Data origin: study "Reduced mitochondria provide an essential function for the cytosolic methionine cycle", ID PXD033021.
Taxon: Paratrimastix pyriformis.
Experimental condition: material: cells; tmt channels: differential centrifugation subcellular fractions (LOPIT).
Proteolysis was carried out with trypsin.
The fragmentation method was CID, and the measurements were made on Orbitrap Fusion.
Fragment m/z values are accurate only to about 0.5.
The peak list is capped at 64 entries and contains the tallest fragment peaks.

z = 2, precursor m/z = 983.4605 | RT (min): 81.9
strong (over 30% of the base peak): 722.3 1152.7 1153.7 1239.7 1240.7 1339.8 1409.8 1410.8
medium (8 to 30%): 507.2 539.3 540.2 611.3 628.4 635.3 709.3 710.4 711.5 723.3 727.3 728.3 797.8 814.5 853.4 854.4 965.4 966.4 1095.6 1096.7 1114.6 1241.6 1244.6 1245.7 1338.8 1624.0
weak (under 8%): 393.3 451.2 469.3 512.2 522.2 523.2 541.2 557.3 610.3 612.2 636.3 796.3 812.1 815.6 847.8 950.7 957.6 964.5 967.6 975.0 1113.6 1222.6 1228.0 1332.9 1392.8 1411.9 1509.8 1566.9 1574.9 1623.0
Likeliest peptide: ASNAGGVAVSGLEMSQNSMR - secure
Elemental formula: C77H132N26O30S2
Calculated mass: 1964.9044 Da
Explained intensity: 60%
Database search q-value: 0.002
Peak assignments:
* 393.3 = y3
* 507.2 = y4
* 539.3 = b7-H2O
* 540.2 = b7-NH3
* 541.2 = b7-NH3 isotope
* 557.3 = b7
* 610.3 = b8-H2O
* 611.3 = b8-NH3
* 612.2 = b8-NH3 isotope
* 628.4 = b8
* 635.3 = y5
* 636.3 = y5 isotope
* 709.3 = b9-H2O
* 710.4 = b9-NH3
* 711.5 = b9-NH3 isotope
* 722.3 = y6
* 723.3 = y6 isotope
* 727.3 = b9
* 728.3 = b9 isotope
* 796.3 = b10-H2O
* 812.1 = y16++
* 814.5 = b10
* 847.8 = y17++
* 853.4 = y7
* 964.5 = y8-H2O
* 965.4 = y8-NH3
* 966.4 = b12-H2O
* 1095.6 = y9
* 1096.7 = b13-NH3
* 1113.6 = b13
* 1152.7 = y10
* 1222.6 = y11-NH3
* 1239.7 = y11
* 1244.6 = b14
* 1245.7 = b14 isotope
* 1338.8 = y12
* 1392.8 = y13-NH3
* 1409.8 = y13
* 1623.0 = y16
* 1624.0 = y16 isotope